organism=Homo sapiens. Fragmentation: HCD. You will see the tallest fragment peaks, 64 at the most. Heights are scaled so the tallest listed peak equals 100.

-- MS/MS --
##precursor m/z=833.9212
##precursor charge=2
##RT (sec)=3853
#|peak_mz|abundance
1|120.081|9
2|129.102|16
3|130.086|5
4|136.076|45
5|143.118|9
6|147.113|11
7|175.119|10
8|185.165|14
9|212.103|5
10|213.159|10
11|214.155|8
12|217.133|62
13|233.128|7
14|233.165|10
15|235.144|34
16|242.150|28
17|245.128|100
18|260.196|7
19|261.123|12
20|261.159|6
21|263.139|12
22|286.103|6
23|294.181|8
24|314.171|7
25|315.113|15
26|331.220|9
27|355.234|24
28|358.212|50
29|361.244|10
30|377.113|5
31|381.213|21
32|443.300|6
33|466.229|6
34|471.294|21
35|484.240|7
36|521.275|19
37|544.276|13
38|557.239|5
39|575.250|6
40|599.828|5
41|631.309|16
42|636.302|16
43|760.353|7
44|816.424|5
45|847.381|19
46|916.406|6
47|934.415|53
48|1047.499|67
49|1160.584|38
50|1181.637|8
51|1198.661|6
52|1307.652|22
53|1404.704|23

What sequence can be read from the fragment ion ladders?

The precursor appears at m/z 833.9212 with charge 2+; its neutral mass is 1665.828 Da.

y series, read from the C-terminus, starting from water plus a proton (19.018):
y1 147.113: +128.095 = K
y2 294.181: +147.068 = F
y3 381.213: +87.032 = S
y4 544.276: +163.063 = Y
y5 631.309: +87.033 = S
y6 760.353: +129.044 = E
y7 847.381: +87.028 = S
y8 934.415: +87.034 = S
y9 1047.499: +113.084 = L/I
y10 1160.584: +113.085 = L/I
y11 1307.652: +147.068 = F
y12 1404.704: +97.052 = P
Last y ion to whole peptide (MH+): 262.13 = a gap that could be V + Y

From these steps alone: [262.13]PFLLSSESYSFK. Read L as L or I.

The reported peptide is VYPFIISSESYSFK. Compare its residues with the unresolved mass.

VY weighs 262.132, for the gap of 262.13.
Its calculated mass is 1665.829 Da, and the precursor gives 1665.828.

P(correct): 99%
Peak annotations: 245.128 b2-H2O; 1047.499 y9; 934.415 y8; 358.212 internal-PFI; 136.076 imm(Y); 1160.584 y10; 235.144 a2; 1404.704 y12; 1307.652 y11; 381.213 y3; 471.294 internal-PFII; 521.275 internal-YPFI; 847.381 y7; 129.102 y1-H2O; 631.309 y5; 544.276 y4; 263.139 b2; 261.123 internal-YP; 147.113 y1; 233.165 internal-FI-CO; 120.081 imm(F); 294.181 y2; 233.128 internal-YP-CO; 760.353 y6; 261.159 internal-FI; 916.406 y8-H2O; 130.086 y1-NH3